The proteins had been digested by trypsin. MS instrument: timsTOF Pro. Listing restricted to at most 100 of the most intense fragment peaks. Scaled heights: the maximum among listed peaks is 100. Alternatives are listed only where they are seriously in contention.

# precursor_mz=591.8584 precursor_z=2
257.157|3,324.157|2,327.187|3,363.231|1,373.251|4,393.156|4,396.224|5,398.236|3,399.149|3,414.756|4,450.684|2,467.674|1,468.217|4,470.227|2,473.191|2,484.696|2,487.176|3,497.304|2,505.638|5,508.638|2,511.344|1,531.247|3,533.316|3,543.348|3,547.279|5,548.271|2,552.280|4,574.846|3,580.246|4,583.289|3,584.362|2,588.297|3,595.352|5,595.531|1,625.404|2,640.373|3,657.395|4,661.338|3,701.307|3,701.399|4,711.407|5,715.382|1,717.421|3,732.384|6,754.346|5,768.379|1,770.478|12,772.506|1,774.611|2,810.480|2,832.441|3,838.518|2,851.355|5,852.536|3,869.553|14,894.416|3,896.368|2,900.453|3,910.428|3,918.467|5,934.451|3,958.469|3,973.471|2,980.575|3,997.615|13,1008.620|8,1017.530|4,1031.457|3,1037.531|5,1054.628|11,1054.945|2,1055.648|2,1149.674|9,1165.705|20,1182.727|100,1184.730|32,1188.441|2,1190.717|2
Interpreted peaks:
y3 +VVR	373.251
y5 +AV	543.348
y6 +N	657.395
y7 +L	770.478
y8 +V	869.553
y9 +Q	997.615
y10 +G	1054.628
b6	640.373
b7 +A	711.407
b8 +V	810.480
b10 +VV	1008.620
y2-NH3	257.157
y8-NH3	852.536
y9-NH3	980.575
b4-NH3	396.224
parent	1182.727
internal GQVL	398.236
Top candidate: KGQVLNAVVVR
Probability: 90%
Molecular formula: C52H95N17O14 | Calculated monoisotopic mass: 1181.7244 Da | Precursor mass error: -18.7 ppm | Explained intensity: 46% | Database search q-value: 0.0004 | Residues whose order the peaks leave open: none